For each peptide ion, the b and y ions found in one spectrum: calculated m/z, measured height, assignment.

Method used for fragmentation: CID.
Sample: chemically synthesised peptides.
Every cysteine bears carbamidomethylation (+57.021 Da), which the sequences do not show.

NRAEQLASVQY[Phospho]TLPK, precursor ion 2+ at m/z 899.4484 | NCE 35
peak_mz:271.151; y:2; ann:b2
peak_mz:342.188; y:3; ann:b3
peak_mz:357.250; y:5; ann:y3
peak_mz:458.297; y:3; ann:y4
peak_mz:471.231; y:13; ann:b4
peak_mz:549.289; y:3; ann:b10²⁺
peak_mz:599.290; y:11; ann:b5
peak_mz:600.307; y:2; ann:y10²⁺
peak_mz:664.336; y:2; ann:y11²⁺
peak_mz:670.803; y:6; ann:b11²⁺
peak_mz:701.327; y:10; ann:y5
peak_mz:712.374; y:38; ann:b6
peak_mz:721.327; y:5; ann:b12²⁺
peak_mz:728.858; y:3; ann:y12²⁺
peak_mz:764.376; y:2; ann:y13²⁺
peak_mz:777.869; y:4; ann:b13²⁺
peak_mz:783.411; y:39; ann:b7
peak_mz:826.396; y:4; ann:b14²⁺
peak_mz:829.386; y:9; ann:y6
peak_mz:842.427; y:10; ann:y14²⁺
peak_mz:870.443; y:16; ann:b8
peak_mz:928.454; y:7; ann:y7
peak_mz:969.511; y:35; ann:b9
peak_mz:1015.486; y:21; ann:y8
peak_mz:1086.523; y:14; ann:y9
peak_mz:1097.570; y:17; ann:b10
peak_mz:1199.607; y:9; ann:y10
peak_mz:1327.666; y:1; ann:y11
peak_mz:1340.599; y:6; ann:b11
peak_mz:1441.647; y:11; ann:b12
peak_mz:1456.708; y:10; ann:y12
peak_mz:1527.745; y:12; ann:y13
peak_mz:1554.731; y:100; ann:b13

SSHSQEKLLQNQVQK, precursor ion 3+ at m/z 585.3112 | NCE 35
peak_mz:264.114; y:3; ann:b5²⁺
peak_mz:275.171; y:2; ann:y2
peak_mz:312.130; y:4; ann:b3
peak_mz:374.240; y:2; ann:y3
peak_mz:392.683; y:1; ann:b7²⁺
peak_mz:399.162; y:2; ann:b4
peak_mz:429.246; y:1; ann:y7²⁺
peak_mz:449.225; y:8; ann:b8²⁺
peak_mz:485.788; y:4; ann:y8²⁺
peak_mz:502.298; y:2; ann:y4
peak_mz:505.767; y:11; ann:b9²⁺
peak_mz:527.221; y:100; ann:b5
peak_mz:549.835; y:3; ann:y9²⁺
peak_mz:569.796; y:5; ann:b10²⁺
peak_mz:614.356; y:3; ann:y10²⁺
peak_mz:616.341; y:11; ann:y5
peak_mz:626.818; y:1; ann:b11²⁺
peak_mz:656.263; y:5; ann:b6
peak_mz:678.386; y:5; ann:y11²⁺
peak_mz:690.847; y:3; ann:b12²⁺
peak_mz:721.902; y:52; ann:y12²⁺
peak_mz:740.381; y:9; ann:b13²⁺
peak_mz:744.400; y:16; ann:y6
peak_mz:784.358; y:4; ann:b7
peak_mz:790.431; y:14; ann:y13²⁺
peak_mz:804.410; y:10; ann:b14²⁺
peak_mz:857.484; y:9; ann:y7
peak_mz:897.442; y:2; ann:b8
peak_mz:970.568; y:5; ann:y8
peak_mz:1010.527; y:2; ann:b9

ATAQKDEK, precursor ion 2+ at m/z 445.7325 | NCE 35
peak_mz:147.113; y:7; ann:y1
peak_mz:244.129; y:14; ann:b3
peak_mz:276.155; y:79; ann:y2
peak_mz:359.690; y:14; ann:y6²⁺
peak_mz:372.188; y:18; ann:b4
peak_mz:391.182; y:21; ann:y3
peak_mz:410.214; y:32; ann:y7²⁺
peak_mz:519.277; y:7; ann:y4
peak_mz:615.310; y:100; ann:b6
peak_mz:647.336; y:14; ann:y5
peak_mz:718.373; y:11; ann:y6
peak_mz:744.352; y:14; ann:b7

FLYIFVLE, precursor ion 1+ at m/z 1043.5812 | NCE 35
peak_mz:360.213; y:2; ann:y3
peak_mz:424.223; y:5; ann:b3
peak_mz:507.281; y:6; ann:y4
peak_mz:537.307; y:5; ann:b4
peak_mz:620.365; y:8; ann:y5
peak_mz:684.376; y:16; ann:b5
peak_mz:783.444; y:100; ann:b6
peak_mz:896.528; y:98; ann:b7

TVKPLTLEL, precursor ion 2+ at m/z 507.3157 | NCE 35
peak_mz:201.123; y:13; ann:b2
peak_mz:261.145; y:7; ann:y2
peak_mz:329.218; y:5; ann:b3
peak_mz:374.229; y:4; ann:y3
peak_mz:377.247; y:4; ann:b7²⁺
peak_mz:441.768; y:100; ann:b8²⁺
peak_mz:475.276; y:3; ann:y4
peak_mz:539.355; y:4; ann:b5
peak_mz:640.403; y:9; ann:b6
peak_mz:685.413; y:18; ann:y6
peak_mz:753.487; y:28; ann:b7
peak_mz:813.508; y:31; ann:y7
peak_mz:882.529; y:24; ann:b8

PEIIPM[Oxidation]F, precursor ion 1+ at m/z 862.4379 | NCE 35
peak_mz:313.122; y:3; ann:y2
peak_mz:340.187; y:4; ann:b3
peak_mz:410.174; y:100; ann:y3
peak_mz:453.271; y:8; ann:b4
peak_mz:523.258; y:6; ann:y4
peak_mz:550.324; y:2; ann:b5
peak_mz:636.343; y:4; ann:y5
peak_mz:697.359; y:12; ann:b6

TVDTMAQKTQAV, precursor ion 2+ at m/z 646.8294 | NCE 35
peak_mz:189.123; y:3; ann:y2
peak_mz:201.123; y:5; ann:b2
peak_mz:316.150; y:5; ann:b3
peak_mz:317.182; y:3; ann:y3
peak_mz:417.198; y:7; ann:b4
peak_mz:418.230; y:8; ann:y4
peak_mz:488.742; y:6; ann:b9²⁺
peak_mz:546.325; y:45; ann:y5
peak_mz:548.238; y:18; ann:b5
peak_mz:552.771; y:36; ann:b10²⁺
peak_mz:588.290; y:100; ann:b11²⁺
peak_mz:596.306; y:3; ann:y11²⁺
peak_mz:619.276; y:21; ann:b6
peak_mz:674.383; y:25; ann:y6
peak_mz:745.420; y:37; ann:y7
peak_mz:747.334; y:18; ann:b7
peak_mz:875.429; y:9; ann:b8
peak_mz:876.461; y:17; ann:y8
peak_mz:976.477; y:14; ann:b9
peak_mz:977.508; y:14; ann:y9
peak_mz:1092.535; y:19; ann:y10
peak_mz:1104.535; y:33; ann:b10
peak_mz:1175.573; y:2; ann:b11

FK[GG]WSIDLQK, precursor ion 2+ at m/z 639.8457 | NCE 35
peak_mz:275.171; y:2; ann:y2
peak_mz:388.255; y:11; ann:y3
peak_mz:388.708; y:3; ann:b5²⁺
peak_mz:390.214; y:25; ann:b2
peak_mz:502.764; y:1; ann:b7²⁺
peak_mz:503.282; y:16; ann:y4
peak_mz:566.311; y:13; ann:y8²⁺
peak_mz:576.293; y:19; ann:b3
peak_mz:616.366; y:9; ann:y5
peak_mz:663.325; y:4; ann:b4
peak_mz:703.398; y:27; ann:y6
peak_mz:776.409; y:10; ann:b5
peak_mz:889.478; y:100; ann:y7
peak_mz:891.436; y:11; ann:b6
peak_mz:1004.520; y:5; ann:b7
peak_mz:1132.579; y:8; ann:b8